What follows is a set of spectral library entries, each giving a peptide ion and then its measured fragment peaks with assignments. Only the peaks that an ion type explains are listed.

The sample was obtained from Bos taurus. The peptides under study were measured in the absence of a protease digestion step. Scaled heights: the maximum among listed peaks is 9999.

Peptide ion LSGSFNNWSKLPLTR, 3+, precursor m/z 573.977
[1606.828:9999] (y14)
[1588.817:1172] (y14-H2O)
[1519.796:7114] (y13)
[1501.776:328] (y13-H2O)
[1462.773:758] (y12)
[1375.745:933] (y11)
[1228.677:496] (y10)
[1121.534:192] (b10)
[1114.632:291] (y9)
[1000.589:271] (y8)
[814.512:409] (y7)
[727.481:123] (y6)
[599.385:326] (y5)
[486.302:940] (y4)
[240.133:112] (b3-H2O)
[201.123:610] (b2)
[173.128:623] (a2)
Match confidence: 99%

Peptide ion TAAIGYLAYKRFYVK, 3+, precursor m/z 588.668
[1662.930:1576] (y14)
[1591.895:9999] (y13)
[1520.859:3857] (y12)
[1407.774:6933] (y11)
[1350.753:446] (y10)
[1074.598:325] (y8)
[1003.568:199] (y7)
[244.128:944] (b3)
[173.092:1521] (b2)
[145.097:1671] (a2)
[136.076:1167] (imm(Y))
[129.102:1149] (y1-H2O)
[120.081:591] (imm(F))
Match confidence: 99%

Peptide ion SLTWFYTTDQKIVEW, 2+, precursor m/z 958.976
[1583.802:7753] (b13)
[1484.739:9377] (b12)
[1282.619:6012] (y10)
[1119.555:3765] (y9)
[1018.521:3799] (y8)
[798.374:2883] (b6)
[780.368:3329] (b6-H2O)
[632.802:2223] (y10-H2O++)
[617.306:2435] (b5-H2O)
[470.239:7192] (b4-H2O)
[316.127:9999] (y2-H2O)
[302.170:5576] (b3)
[284.159:2456] (b3-H2O)
[205.096:2769] (y1)
[201.123:5917] (b2)
[173.127:3541] (a2)
[159.091:7882] (imm(W))
[120.080:7518] (imm(F))
Match confidence: 99%

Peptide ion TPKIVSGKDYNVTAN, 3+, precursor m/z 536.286
[1474.793:1466] (b14)
[1457.765:1028] (b14-NH3)
[1403.742:2213] (b13)
[1385.740:5800] (b13-H2O)
[1375.750:1649] (a13)
[1285.674:2083] (b12-NH3)
[1203.643:9999] (b11)
[1089.587:1839] (b10)
[926.525:1015] (b9)
[811.497:377] (b8)
[728.894:652] (b14-H2O++)
[651.855:2103] (b12++)
[626.387:550] (b6)
[593.806:2025] (b11-NH3++)
[539.353:1937] (b5)
[511.357:373] (a5)
[440.285:2138] (b4)
[327.201:1410] (b3)
[305.144:384] (y3)
[204.097:2432] (y2)
[199.107:581] (b2)
[187.071:1679] (y2-NH3)
[171.112:525] (a2)
[136.075:1687] (imm(Y))
[133.060:7897] (y1)
Match confidence: 99%

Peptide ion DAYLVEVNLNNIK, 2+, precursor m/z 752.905
[1318.728:265] (y11)
[1155.669:3271] (y10)
[1042.586:9677] (y9)
[1025.558:667] (y9-NH3)
[943.517:9999] (y8)
[926.495:633] (y8-NH3)
[925.508:363] (y8-H2O)
[814.476:3647] (y7)
[715.407:3088] (y6)
[698.378:274] (y6-NH3)
[691.329:371] (b6)
[601.365:834] (y5)
[562.285:831] (b5)
[488.281:1167] (y4)
[471.254:402] (y4-NH3)
[463.217:2859] (b4)
[435.222:231] (a4)
[374.238:666] (y3)
[350.133:7187] (b3)
[348.190:206] (internal AYL)
[343.160:176] (internal EVN)
[342.200:237] (internal LVE)
[342.176:224] (internal NLN)
[328.185:219] (internal VEV)
[277.153:796] (internal YL)
[260.196:222] (y2)
[249.159:707] (internal YL-CO)
[229.117:276] (internal VE)
[228.133:172] (internal NL)
[213.159:204] (internal LV)
[201.122:208] (internal VE-CO)
[200.138:397] (internal NL-CO)
[187.071:771] (b2)
[185.164:222] (internal LV-CO)
[159.076:305] (a2)
[147.112:288] (y1)
[136.075:6313] (imm(Y))
[129.101:947] (y1-H2O)
Match confidence: 99%

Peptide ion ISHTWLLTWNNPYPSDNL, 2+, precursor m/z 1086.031
[1626.797:4931] (b13)
[1609.776:679] (b13-NH3)
[1608.796:275] (b13-H2O)
[1598.808:1160] (a13)
[1366.685:4223] (b11)
[1349.670:719] (b11-NH3)
[1320.591:234] (y11)
[1252.642:1561] (b10)
[1138.604:783] (b9)
[1120.591:1120] (b9-H2O)
[952.516:1484] (b8)
[934.513:1311] (b8-H2O)
[919.407:517] (y8)
[851.476:2066] (b7)
[833.464:404] (b7-H2O)
[805.369:3152] (y7)
[738.390:2322] (b6)
[720.381:341] (b6-H2O)
[708.317:539] (y6)
[625.307:1113] (b5)
[607.294:519] (b5-H2O)
[560.234:197] (internal PYPSD)
[545.254:9999] (y5)
[528.227:1178] (y5-NH3)
[527.244:684] (y5-H2O)
[439.227:504] (b4)
[414.160:1126] (internal PSDN)
[338.181:195] (b3)
[300.117:796] (internal PSD)
[282.106:190] (internal PSD-H2O)
[261.122:180] (internal PY)
[233.127:384] (internal PY-CO)
[230.076:180] (internal DN)
[229.116:183] (y2-NH3)
[185.091:264] (internal PS)
[110.071:197] (imm(H))
Match confidence: 99%